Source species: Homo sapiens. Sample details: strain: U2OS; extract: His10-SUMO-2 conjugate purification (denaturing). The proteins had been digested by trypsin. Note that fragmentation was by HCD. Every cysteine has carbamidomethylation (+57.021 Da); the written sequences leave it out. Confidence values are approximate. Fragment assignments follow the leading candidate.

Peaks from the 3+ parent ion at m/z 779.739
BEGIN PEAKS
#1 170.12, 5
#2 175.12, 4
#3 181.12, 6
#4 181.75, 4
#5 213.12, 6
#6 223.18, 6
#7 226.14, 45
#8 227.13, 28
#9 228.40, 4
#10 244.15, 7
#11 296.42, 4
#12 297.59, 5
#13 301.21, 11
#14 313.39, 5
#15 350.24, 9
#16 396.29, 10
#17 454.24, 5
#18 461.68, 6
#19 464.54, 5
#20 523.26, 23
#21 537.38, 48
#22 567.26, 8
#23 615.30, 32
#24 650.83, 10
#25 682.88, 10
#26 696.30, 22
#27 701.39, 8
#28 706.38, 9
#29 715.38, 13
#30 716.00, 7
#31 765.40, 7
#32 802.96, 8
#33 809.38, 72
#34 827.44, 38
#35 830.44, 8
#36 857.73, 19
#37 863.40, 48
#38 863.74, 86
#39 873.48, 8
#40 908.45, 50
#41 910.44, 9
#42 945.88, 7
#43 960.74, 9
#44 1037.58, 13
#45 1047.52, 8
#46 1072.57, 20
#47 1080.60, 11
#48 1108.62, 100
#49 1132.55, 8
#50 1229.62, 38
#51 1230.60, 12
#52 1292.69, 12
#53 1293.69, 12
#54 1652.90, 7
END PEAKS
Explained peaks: y1 175.12, y5 567.26, y6 696.30, y7 809.38, y8 908.45, y9(2+) 523.26, y10 1132.55, y11 1229.62, y11(2+) 615.30, y12(2+) 650.83, b7 827.44, b9 1037.58, b10 1108.62, b12 1292.69, b13(2+) 715.38, b8-NH3(2+) 454.24, b13-H2O(2+) 706.38, b12 isotope 1293.69
Best candidate: NSNLRELPIAPSHVIEMSSSR
Probability: 0.99
Other candidates: none
Modifications: none | Chemical formula: C98H165N31O33S | Calculated monoisotopic mass: 2336.1907 Da | Bond coverage: 10 of 20 | Protein: RNA-binding protein 33 (RBM33, Q96EV2) | Measured neutral mass: 2336.195 Da | Order not shown by the fragments: N1-L7, P8-I9, M17-S20